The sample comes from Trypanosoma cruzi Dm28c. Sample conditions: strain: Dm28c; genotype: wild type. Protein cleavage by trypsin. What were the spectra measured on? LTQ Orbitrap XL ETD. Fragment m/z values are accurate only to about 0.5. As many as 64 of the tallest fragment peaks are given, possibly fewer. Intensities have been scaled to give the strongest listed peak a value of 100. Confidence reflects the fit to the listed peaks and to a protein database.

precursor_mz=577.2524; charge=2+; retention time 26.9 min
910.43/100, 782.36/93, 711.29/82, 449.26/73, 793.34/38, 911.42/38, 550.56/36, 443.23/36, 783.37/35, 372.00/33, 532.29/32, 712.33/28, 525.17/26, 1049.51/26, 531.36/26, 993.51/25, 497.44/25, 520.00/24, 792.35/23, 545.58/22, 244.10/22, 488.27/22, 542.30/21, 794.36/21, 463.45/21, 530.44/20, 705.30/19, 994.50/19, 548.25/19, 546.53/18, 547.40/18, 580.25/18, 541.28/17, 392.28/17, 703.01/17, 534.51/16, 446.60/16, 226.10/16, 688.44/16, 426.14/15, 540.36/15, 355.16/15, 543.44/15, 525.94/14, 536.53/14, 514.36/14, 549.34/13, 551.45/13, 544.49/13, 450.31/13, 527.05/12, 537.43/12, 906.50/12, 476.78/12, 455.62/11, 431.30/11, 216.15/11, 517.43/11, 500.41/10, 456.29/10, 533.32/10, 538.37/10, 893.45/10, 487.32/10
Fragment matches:
y4 392.28
y5 +G 449.26
y6 +M 580.25
y7 +M 711.29
y8 +A 782.36
y9 +Q 910.43
b2 +NE 244.10
b3 +Q 372.00
b4 +A 443.23
b6 +MM 705.30
b2-H2O 226.10
b3-NH3 355.16
b4-NH3 426.14
a2 or y2-H2O 216.15
y5+i 450.31
y7+i 712.33
y8+i 783.37
y9+i 911.42
Call: NEQAMMGSASK
Confidence: confident
Mods: none
Precursor mass error: -0.1 ppm
Share of listed intensity explained: 45%
Cleavages seen: 6 of 10
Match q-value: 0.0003
Precursor neutral mass: 1152.490 Da